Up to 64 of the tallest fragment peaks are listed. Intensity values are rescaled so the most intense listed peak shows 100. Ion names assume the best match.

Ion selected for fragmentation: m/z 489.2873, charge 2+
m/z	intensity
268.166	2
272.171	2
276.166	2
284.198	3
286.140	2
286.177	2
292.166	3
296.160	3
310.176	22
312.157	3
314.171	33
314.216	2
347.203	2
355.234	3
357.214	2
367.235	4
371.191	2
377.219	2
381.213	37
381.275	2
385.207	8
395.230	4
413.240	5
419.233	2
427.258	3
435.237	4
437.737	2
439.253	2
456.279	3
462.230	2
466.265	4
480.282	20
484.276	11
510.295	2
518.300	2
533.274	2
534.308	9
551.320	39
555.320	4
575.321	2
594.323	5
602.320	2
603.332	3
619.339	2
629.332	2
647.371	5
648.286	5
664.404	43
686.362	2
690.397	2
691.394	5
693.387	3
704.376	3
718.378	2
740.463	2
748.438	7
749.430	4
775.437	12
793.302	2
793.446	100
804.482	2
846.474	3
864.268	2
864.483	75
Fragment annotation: y5(2+) 276.166; int LAV 284.198; a3 286.177; y2-H2O 292.166; b3-H2O 296.160; y2 310.176; b3 314.171; int LAVA 355.234; y3 381.213; int AELA 385.207; int ELAV 413.240; b4 427.258; y4 480.282; y5 551.320; y6-NH3 647.371; y6 664.404; y7-H2O 775.437; y7 793.446; y8-H2O 846.474; y8 864.483
Peptide: LAELAVAYK
Match confidence: 0.99
Modifications: none
Elemental formula: C46H76N10O13
Precursor mass error: +0.7 ppm
Share of listed intensity explained: 76%
Backbone bonds with an ion: 7 of 8
Residues the ladder does not order: Y8-K9

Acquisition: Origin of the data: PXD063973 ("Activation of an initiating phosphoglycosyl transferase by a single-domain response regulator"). Organism(s): Myxococcus xanthus DK 1622. The sample: strain: DK1622 background; material: cells. Proteins were cut into peptides with trypsin. Peptides were fragmented with HCD and the spectra were recorded on Orbitrap Exploris 480.